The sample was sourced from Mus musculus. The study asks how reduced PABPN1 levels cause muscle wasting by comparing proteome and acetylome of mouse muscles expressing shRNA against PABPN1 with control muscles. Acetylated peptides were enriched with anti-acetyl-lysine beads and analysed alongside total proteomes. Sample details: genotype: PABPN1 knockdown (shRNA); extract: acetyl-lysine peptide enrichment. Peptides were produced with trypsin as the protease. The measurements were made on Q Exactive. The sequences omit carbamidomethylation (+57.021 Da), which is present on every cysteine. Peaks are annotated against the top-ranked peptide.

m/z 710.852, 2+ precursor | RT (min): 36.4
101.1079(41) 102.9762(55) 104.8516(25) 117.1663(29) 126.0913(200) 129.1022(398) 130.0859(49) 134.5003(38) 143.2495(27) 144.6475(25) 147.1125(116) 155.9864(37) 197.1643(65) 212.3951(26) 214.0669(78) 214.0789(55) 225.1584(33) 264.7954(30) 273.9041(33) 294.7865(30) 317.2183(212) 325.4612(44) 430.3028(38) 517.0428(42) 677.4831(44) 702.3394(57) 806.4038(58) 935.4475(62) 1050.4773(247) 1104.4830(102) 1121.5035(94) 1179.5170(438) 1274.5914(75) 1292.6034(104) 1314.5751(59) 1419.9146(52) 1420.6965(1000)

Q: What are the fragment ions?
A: a1 (101.1079); imm. K(ac)-NH3 (126.0913); y1-H2O (129.1022); y1-NH3 (130.0859); y1 (147.1125); b2-NH3 (225.1584); y2 (317.2183); y3 (430.3028); precursor-NH3(2+) (702.3394); y6 (806.4038); y7 (935.4475); y8 (1050.4773); b9 (1104.4830); y9 (1179.5170); b10 (1274.5914); y10 (1292.6034); precursor (1420.6965)

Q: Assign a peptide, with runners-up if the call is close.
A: KLEDECSELK[Acetyl]K
How sure: 0.99